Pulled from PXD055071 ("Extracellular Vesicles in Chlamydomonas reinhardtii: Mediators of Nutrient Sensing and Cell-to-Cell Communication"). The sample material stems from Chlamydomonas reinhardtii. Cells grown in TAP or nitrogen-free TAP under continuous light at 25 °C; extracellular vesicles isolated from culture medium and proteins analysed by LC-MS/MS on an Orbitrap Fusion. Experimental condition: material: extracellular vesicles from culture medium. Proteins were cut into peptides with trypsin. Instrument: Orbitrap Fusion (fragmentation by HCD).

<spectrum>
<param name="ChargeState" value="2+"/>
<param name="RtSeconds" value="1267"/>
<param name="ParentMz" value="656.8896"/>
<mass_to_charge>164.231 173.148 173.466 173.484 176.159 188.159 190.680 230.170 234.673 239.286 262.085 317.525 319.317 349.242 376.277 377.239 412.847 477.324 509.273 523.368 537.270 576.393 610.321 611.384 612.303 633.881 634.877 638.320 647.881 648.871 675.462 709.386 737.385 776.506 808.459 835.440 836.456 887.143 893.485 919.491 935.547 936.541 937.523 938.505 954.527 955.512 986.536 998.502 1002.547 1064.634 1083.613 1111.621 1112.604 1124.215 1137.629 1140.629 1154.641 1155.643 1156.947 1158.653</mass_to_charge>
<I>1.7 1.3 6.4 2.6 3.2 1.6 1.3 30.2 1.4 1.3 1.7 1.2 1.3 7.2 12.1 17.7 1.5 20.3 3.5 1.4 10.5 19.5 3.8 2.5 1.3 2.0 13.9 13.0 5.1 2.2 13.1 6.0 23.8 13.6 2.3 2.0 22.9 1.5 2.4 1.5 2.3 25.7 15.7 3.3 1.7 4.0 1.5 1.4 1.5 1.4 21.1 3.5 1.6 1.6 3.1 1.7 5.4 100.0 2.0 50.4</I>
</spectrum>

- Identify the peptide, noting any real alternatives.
  (tmt)-FC(cam)TVVTK(tmt)
Certainty: 99%

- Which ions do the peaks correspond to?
  230.17 (tag ion), 262.09 (int(C(cam)T)), 349.24 (a1), 376.28 (y1), 377.24 (b1), 477.32 (y2), 509.27 (a2), 537.27 (b2), 576.39 (y3), 610.32 (a3), 638.32 (b3), 647.88 (precursor-H2O++), 675.46 (y4), 737.39 (b4), 776.51 (y5), 808.46 (a5), 836.46 (b5), 919.49 (b6-H2O), 936.54 (y6)

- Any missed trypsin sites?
  No site was missed.